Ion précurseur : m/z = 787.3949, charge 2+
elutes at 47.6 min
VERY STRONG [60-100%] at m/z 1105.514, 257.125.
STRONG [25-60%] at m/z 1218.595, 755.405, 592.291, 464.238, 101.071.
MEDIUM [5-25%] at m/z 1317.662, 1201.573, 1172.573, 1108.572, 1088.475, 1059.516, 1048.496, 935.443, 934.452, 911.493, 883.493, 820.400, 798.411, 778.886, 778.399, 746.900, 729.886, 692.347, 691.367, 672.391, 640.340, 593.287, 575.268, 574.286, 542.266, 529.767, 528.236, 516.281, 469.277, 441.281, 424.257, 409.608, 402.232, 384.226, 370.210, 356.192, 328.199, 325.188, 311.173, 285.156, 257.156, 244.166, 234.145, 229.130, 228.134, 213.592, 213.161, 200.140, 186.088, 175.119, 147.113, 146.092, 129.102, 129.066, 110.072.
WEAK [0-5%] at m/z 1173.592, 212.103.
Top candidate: AGQVLGNNEVQSTEK (confident, 99%)
Calculated monoisotopic mass: 1572.7744 Da | Residues whose order the peaks leave open: A1-G2, S12-E14
Explained peaks:
a2	101.071
b2	129.066
y1-H2O	129.102
y1	147.113
internal GQ	186.088
internal QV-CO	200.140
internal VL	213.161
internal QV	228.134
a3	229.130
b3	257.125
internal GQV	285.156
a4	328.199
b4	356.192
internal VLGN	384.226
a5	441.281
y4	464.238
b5	469.277
y5-H2O	574.286
y5-NH3	575.268
y5	592.291
b7	640.340
y6	691.367
precursor-H2O²⁺	778.399
precursor-NH3²⁺	778.886
y7	820.400
y8	934.452
y9	1048.496
y10-NH3	1088.475
y10	1105.514
y11-NH3	1201.573
y11	1218.595
y12	1317.662
Another precursor seems to contribute: RPISADSAIM(+15.99)NPASK, charge 2, m/z 787.40; its peaks: y2 234.145, y4 402.232, y5 516.281, b8 798.411, b9 911.493, b11 1172.573

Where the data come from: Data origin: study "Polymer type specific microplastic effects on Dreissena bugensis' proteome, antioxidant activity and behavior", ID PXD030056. The sample was sourced from Dreissena rostriformis bugensis. Quagga mussels (Dreissena bugensis) were exposed for nine days to microplastic particles of polyamide, polyethylene terephthalate, polystyrene or polylactic acid, or to ground mussel shell as a natural particle control. Behaviour, antioxidant enzyme activity and the digestive gland proteome were compared between exposure groups. The sample: material: digestive gland. enzyme=trypsin. MS used: Q Exactive HF-X.